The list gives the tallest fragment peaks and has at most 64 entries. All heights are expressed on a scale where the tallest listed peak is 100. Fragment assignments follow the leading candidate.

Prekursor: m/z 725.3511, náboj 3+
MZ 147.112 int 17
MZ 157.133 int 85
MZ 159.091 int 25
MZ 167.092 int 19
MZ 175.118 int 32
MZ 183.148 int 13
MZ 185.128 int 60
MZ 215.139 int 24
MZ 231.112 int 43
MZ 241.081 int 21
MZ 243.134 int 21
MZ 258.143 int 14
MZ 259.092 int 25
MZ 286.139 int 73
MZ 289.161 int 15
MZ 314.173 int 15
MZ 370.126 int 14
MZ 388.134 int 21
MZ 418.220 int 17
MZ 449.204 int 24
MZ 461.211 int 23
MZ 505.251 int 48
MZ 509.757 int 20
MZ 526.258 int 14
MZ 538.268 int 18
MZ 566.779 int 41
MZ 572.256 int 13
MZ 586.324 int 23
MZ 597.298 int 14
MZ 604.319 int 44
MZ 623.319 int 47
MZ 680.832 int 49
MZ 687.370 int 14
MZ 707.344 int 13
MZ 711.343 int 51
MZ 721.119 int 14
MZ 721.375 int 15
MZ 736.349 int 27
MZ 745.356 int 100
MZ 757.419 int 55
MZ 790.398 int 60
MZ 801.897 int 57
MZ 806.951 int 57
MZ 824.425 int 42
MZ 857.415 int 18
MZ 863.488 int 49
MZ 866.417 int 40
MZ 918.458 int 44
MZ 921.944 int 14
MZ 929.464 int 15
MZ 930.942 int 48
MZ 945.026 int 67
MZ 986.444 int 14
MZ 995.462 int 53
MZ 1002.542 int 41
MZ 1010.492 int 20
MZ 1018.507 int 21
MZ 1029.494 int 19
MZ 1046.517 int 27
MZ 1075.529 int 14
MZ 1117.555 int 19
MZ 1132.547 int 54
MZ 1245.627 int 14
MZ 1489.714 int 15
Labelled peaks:
m/z 157.133: a2
m/z 175.118: y1
m/z 185.128: b2
m/z 215.139: int(LE-CO)
m/z 241.081: int(EE-H2O)
m/z 243.134: int(LE)
m/z 259.092: int(EE)
m/z 286.139: int(DIG)
m/z 314.173: b3
m/z 370.126: int(EEE-H2O)
m/z 388.134: int(EEE)
m/z 509.757: y8^2+
m/z 526.258: y4
m/z 538.268: y9^2+
m/z 566.779: y10^2+
m/z 572.256: b5
m/z 597.298: y5
m/z 623.319: y11^2+
m/z 680.832: y12^2+
m/z 711.343: y6
m/z 736.349: y13-H2O^2+
m/z 745.356: y13^2+
m/z 801.897: y14^2+
m/z 824.425: y7
m/z 857.415: y15-H2O^2+
m/z 866.417: y15^2+
m/z 921.944: y16-H2O^2+
m/z 930.942: y16^2+
m/z 986.444: y17-H2O^2+
m/z 995.462: y17^2+
m/z 1018.507: y8
m/z 1075.529: y9
m/z 1132.547: y10
m/z 1245.627: y11
m/z 1489.714: y13
Leading candidate: ALEEEIEDIGGH(+57.02)LNAYTSR
Assignment confidence: 0.90
Chemical formula: C92H144N26O35
Calculated monoisotopic mass: 2173.0287 Da
Error: +1.3 ppm
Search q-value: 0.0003
Neutral mass: 2173.031 Da

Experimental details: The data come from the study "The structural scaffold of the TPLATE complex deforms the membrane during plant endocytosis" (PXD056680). The sample was sourced from Arabidopsis thaliana. Protease used: trypsin.